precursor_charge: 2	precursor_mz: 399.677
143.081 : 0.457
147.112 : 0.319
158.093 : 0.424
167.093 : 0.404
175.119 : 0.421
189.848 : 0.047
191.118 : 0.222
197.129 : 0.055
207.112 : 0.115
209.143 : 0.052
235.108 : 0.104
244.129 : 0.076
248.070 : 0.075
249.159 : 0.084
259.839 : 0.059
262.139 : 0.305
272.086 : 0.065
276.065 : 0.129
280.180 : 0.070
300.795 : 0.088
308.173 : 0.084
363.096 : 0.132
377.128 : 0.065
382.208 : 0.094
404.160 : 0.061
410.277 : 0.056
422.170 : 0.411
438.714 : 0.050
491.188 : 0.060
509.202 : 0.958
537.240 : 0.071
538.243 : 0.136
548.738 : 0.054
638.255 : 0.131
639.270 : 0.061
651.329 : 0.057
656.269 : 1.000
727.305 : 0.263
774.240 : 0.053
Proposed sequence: AAFSC(+57.02)DK - 99%
Modified residues: carbamidomethylation on C5 | Chemical formula: C33H51N9O12S
Explained peaks:
143.081 → b2
147.112 → y1
207.112 → FS-CO internal
235.108 → FS internal
244.129 → y2-H2O
248.070 → SC(+57.02) internal
262.139 → y2
276.065 → C(+57.02)D internal
363.096 → SC(+57.02)D internal
404.160 → y3-H2O
422.170 → y3
491.188 → y4-H2O
509.202 → y4
638.255 → y5-H2O
656.269 → y5
727.305 → y6

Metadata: This one is from Rattus norvegicus. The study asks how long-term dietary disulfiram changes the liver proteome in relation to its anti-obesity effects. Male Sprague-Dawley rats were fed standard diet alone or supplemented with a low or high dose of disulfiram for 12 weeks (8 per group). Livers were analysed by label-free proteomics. Enzymatic digestion was performed using trypsin. Fragment spectra were generated by HCD and measured on Q Exactive.